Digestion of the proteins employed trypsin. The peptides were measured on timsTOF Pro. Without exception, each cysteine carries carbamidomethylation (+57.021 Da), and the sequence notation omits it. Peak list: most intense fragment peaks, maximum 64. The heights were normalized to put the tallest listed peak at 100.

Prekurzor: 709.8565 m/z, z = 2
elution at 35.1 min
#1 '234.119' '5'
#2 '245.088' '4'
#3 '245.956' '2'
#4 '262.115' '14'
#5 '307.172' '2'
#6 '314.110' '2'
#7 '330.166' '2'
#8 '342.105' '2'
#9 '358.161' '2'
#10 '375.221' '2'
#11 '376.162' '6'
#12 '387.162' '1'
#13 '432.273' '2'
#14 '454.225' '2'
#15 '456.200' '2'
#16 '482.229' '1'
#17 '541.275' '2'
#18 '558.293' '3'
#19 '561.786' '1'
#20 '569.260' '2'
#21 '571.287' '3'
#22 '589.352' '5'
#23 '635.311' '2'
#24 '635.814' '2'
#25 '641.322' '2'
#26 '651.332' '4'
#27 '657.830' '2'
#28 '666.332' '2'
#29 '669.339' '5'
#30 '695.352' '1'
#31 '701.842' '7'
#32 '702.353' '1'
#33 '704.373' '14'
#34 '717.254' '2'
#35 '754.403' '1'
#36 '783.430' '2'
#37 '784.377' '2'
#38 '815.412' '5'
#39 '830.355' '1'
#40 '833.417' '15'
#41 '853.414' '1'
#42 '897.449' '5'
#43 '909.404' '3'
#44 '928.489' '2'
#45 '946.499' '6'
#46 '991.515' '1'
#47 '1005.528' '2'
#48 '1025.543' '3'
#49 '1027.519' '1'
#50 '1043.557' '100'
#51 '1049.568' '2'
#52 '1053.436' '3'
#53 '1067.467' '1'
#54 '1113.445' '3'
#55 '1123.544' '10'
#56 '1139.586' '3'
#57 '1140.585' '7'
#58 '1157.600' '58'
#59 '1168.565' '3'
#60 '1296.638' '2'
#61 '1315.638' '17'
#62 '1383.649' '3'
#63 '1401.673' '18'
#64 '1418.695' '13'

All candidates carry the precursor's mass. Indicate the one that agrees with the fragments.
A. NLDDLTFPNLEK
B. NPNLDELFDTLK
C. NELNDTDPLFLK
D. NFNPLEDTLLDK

NFNPLEDTLLDK, listed as D.

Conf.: 99%
Fragment matches:
y_3 +LDK	375.221
y_5 +TL	589.352
y_6 +D	704.373
y_7 +E	833.417
y_8 +L	946.499
y_9 +P	1043.557
b_2 +NF	262.115
b_3 +N	376.162
b_7	830.355
b_10 +TLL	1157.600
y_7-H2O	815.412
y_8-H2O	928.489
y_9-H2O	1025.543
y_10-NH3	1140.585
b_2-NH3	245.088
b_5-NH3	569.260
b_10-H2O	1139.586
a_2	234.119
precursor	1418.695
DTL internal	330.166
NPLE internal	454.225
PLEDTL internal	669.339